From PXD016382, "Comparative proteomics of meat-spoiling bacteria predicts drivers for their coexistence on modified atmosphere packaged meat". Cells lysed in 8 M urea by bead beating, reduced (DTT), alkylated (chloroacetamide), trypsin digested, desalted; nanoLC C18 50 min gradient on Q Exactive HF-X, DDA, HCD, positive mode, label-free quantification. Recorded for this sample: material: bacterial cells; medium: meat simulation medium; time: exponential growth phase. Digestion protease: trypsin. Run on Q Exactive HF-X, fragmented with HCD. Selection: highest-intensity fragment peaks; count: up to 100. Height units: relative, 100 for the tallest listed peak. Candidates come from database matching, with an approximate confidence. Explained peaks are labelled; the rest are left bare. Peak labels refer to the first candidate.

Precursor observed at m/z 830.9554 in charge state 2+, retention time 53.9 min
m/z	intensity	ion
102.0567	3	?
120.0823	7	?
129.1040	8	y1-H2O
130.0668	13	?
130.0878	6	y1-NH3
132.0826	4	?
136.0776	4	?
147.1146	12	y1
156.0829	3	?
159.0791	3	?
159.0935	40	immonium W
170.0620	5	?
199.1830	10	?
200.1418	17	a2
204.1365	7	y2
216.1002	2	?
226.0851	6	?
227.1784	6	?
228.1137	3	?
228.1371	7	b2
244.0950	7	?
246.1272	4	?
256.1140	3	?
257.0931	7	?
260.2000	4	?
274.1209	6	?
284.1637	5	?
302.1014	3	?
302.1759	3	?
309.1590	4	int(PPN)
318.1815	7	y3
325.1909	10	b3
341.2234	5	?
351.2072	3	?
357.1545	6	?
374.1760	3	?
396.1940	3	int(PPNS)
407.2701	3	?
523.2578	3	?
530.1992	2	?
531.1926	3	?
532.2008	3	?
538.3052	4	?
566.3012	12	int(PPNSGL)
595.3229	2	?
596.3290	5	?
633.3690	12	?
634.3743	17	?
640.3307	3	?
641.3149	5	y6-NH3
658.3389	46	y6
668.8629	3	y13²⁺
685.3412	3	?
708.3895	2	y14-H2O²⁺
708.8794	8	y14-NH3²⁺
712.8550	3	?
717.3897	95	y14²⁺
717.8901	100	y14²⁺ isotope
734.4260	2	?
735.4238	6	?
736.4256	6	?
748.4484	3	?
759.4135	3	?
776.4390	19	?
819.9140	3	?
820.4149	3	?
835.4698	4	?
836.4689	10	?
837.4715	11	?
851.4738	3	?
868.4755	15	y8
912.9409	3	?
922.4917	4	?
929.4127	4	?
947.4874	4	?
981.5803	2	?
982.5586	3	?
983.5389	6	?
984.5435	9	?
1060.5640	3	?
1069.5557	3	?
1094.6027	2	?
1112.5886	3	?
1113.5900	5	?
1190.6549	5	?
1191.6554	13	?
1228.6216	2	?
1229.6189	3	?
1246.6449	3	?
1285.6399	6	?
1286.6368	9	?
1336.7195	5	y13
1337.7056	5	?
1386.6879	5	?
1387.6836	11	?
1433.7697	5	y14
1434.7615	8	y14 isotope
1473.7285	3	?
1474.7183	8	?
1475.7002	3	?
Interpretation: NLPPNSGLPIPGWNGK
How sure: 0.90
Modified residues: none; Chemical formula: C76H117N21O21; Precursor mass error: +13.8 ppm; Precursor neutral mass: 1659.896 Da